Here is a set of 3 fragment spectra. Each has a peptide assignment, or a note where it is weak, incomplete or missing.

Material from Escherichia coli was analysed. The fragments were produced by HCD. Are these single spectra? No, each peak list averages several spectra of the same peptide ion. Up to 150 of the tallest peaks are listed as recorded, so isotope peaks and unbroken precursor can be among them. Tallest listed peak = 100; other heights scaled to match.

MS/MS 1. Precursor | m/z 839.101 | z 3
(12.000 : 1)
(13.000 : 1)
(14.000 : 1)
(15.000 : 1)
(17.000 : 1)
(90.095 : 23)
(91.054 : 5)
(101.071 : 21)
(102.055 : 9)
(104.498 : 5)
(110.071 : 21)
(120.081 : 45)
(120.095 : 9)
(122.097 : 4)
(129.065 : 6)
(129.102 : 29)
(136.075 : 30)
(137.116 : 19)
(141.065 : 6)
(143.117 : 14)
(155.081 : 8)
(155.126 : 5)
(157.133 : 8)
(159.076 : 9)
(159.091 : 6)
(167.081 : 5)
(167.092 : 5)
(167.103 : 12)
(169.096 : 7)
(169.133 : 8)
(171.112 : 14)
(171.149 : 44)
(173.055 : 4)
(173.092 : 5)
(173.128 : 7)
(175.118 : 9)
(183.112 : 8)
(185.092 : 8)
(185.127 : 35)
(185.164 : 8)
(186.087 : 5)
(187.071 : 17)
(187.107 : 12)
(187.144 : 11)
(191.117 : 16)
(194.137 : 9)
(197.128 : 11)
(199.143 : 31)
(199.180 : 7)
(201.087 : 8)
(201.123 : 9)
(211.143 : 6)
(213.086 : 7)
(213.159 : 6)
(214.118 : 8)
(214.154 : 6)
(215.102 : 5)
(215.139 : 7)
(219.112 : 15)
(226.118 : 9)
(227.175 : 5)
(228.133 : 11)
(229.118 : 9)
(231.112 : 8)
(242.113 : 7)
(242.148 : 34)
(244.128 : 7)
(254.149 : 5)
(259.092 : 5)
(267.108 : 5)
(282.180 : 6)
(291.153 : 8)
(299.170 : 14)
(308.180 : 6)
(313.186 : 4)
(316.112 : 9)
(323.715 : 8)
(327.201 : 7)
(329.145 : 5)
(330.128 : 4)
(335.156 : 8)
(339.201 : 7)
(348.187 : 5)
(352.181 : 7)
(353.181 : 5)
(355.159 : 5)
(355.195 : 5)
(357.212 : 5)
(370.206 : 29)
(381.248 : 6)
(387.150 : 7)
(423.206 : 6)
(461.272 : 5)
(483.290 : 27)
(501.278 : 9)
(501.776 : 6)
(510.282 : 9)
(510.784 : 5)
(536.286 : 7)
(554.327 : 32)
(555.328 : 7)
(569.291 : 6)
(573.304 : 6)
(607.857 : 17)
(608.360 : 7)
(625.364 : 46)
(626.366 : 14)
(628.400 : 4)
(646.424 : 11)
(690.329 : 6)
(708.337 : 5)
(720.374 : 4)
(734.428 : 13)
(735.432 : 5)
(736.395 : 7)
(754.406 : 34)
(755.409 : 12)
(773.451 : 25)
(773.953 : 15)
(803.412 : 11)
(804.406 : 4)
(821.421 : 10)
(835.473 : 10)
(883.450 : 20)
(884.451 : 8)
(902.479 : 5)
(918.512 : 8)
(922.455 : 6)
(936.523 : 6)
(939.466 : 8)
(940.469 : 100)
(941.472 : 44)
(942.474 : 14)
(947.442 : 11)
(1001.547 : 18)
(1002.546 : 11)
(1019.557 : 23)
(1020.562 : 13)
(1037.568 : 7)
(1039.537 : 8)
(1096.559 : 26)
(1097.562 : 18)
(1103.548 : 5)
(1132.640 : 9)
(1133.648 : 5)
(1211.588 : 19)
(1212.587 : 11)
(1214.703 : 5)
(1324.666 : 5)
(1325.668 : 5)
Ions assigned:
101.071  imm(Q)
102.055  imm(E)
171.149  a2
199.143  b2
201.087  y3-NH3(2+)
355.195  b6-H2O(2+)
Best hit: VVINK(cm)DTTTIIDGVGEEAAIQGR(cm)
Confidence: low
Other candidates: -

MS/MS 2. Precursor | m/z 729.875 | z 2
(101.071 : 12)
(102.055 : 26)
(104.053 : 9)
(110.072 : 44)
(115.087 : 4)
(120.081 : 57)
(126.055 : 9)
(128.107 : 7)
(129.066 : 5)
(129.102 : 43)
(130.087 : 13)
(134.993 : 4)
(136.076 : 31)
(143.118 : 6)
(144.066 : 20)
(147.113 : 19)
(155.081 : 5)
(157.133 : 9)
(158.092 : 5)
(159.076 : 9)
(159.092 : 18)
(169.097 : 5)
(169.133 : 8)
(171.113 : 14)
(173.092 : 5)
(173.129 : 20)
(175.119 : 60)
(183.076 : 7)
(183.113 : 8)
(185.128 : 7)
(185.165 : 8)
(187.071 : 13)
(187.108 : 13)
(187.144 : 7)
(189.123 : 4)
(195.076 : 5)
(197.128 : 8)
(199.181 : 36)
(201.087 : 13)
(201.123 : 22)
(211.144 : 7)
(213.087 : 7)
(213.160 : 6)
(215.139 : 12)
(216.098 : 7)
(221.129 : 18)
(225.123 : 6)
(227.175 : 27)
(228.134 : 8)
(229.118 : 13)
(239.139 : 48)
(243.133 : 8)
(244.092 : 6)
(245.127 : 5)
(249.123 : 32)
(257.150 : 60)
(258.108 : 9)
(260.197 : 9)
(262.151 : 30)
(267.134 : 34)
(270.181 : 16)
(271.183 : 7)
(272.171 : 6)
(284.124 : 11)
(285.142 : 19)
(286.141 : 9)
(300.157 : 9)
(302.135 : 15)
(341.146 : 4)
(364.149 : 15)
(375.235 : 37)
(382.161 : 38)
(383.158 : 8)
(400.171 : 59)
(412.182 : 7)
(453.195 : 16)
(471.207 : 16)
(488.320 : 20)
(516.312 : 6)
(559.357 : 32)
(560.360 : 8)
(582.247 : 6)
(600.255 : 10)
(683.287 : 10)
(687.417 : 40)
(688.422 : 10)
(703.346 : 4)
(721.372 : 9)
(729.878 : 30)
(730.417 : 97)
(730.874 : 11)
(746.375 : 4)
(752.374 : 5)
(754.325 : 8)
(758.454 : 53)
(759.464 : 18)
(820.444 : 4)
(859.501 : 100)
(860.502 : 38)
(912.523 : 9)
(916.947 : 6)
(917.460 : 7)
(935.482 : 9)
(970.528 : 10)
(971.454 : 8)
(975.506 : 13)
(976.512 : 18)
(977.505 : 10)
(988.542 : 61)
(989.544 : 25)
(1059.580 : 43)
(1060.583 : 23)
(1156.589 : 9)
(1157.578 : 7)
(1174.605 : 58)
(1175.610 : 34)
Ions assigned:
101.071  imm(Q)
102.055  imm(E)
144.066  a1
155.081  internal-TA-H2O
157.133  internal-AI-CO
158.092  y1-NH3
159.076  internal-DA-CO
173.092  internal-TA
173.129  internal-IS-CO
175.119  y1
183.076  internal-AE-H2O
183.113  internal-IS-H2O
185.128  internal-AI
187.071  internal-DA
199.181  internal-II-CO
201.087  internal-AE
201.123  internal-IS
227.175  internal-II
229.118  internal-LD
245.127  y2-NH3
257.150  a2
262.151  y2
267.134  b2-H2O
284.124  internal-AET-H2O
285.142  b2
300.157  internal-LDA
302.135  internal-AET
375.235  y3
382.161  b3-H2O
383.158  b3-H2O M+1
400.171  b3
453.195  b4-H2O
471.207  b4
488.320  y4
559.357  y5
560.360  y5 M+1
582.247  b5-H2O
600.255  b5
683.287  b6-H2O
687.417  y6
688.422  y6 M+1
729.878  precursor(2+)
754.325  b7-H2O
758.454  y7
759.464  y7 M+1
859.501  y8
860.502  y8 M+1
970.528  y9-H2O
988.542  y9
989.544  y9 M+1
1059.580  y10
1060.583  y10 M+1
1156.589  y11-H2O
1157.578  y11-NH3
1174.605  y11
1175.610  y11 M+1
Best hit: (ac)-ELDAETAQAIISR
Confidence: high
Other candidates: -
Theoretical neutral mass: 1457.7362 Da; Source protein: Bifunctional purine biosynthesis protein PurH (purH, P15639); Taxon: Escherichia coli

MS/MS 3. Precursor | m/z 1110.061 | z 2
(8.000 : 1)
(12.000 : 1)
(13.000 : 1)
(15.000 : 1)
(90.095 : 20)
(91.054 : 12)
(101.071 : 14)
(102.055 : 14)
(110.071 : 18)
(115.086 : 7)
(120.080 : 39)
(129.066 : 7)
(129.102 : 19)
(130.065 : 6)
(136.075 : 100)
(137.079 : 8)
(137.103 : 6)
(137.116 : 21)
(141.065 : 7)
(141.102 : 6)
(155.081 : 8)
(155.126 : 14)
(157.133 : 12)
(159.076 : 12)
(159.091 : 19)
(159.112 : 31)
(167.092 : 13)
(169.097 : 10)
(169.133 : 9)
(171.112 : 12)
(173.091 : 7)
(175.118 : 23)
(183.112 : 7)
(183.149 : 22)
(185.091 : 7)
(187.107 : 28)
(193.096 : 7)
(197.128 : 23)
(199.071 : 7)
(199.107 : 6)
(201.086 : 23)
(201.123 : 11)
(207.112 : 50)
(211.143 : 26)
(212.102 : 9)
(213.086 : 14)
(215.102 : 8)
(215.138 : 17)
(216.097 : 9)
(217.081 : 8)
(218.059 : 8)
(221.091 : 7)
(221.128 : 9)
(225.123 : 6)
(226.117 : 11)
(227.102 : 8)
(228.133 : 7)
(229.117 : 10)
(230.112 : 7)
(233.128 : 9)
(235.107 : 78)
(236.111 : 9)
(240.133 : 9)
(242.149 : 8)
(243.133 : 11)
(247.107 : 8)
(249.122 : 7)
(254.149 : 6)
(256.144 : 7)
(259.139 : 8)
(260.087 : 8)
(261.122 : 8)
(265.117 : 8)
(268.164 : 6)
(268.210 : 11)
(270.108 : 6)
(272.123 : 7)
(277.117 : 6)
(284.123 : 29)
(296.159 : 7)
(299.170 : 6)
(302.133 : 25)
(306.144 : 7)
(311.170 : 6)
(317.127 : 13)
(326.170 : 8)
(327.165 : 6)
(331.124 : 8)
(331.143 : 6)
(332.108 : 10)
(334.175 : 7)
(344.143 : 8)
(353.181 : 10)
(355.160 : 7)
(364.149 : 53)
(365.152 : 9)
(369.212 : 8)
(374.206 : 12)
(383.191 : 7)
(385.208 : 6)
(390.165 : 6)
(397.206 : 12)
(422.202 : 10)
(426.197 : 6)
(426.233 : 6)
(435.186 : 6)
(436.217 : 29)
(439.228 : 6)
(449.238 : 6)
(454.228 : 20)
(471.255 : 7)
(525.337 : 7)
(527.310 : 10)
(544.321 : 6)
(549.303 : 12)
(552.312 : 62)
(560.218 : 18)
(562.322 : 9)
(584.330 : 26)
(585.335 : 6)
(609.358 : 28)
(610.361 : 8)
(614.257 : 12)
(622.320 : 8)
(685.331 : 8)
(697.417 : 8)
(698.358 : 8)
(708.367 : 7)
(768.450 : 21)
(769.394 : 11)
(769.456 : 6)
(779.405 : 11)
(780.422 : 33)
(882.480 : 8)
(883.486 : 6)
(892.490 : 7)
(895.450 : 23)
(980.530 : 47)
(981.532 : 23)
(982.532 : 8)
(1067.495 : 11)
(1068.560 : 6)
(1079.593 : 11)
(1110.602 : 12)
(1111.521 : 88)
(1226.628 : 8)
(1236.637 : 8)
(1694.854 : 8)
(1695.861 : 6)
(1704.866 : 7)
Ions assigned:
102.055  imm(E)
136.075  imm(Y)
137.079  imm(Y) M+1
137.116  y1-H2O
155.126  y1
207.112  a2
216.097  internal-ASG
235.107  b2
236.111  b2 M+1
242.149  internal-ALG
260.087  internal-SGD
268.210  y2
284.123  internal-PDA
317.127  internal-GC(cam)V
331.124  internal-ASGD
331.143  internal-LGC(cam)
334.175  internal-LGY
364.149  b3
365.152  b3 M+1
383.191  internal-VPDA
385.208  internal-AEIA
397.206  internal-PDAL
454.228  internal-PDALG
527.310  y4
584.330  y5
585.335  y5 M+1
614.257  internal-PDALGC(cam)
697.417  y6
768.450  y7
769.456  y7 M+1
980.530  y9
981.532  y9 M+1
982.532  y9 M+2
1079.593  y10
Best hit: YAEIASGDLGYVPDALGC(cam)VLK(+8)
Confidence: high
Other candidates: -
Theoretical neutral mass: 2218.1071 Da; Source protein: UPF0253 protein YaeP (yaeP, P0A8K5); Taxon: Escherichia coli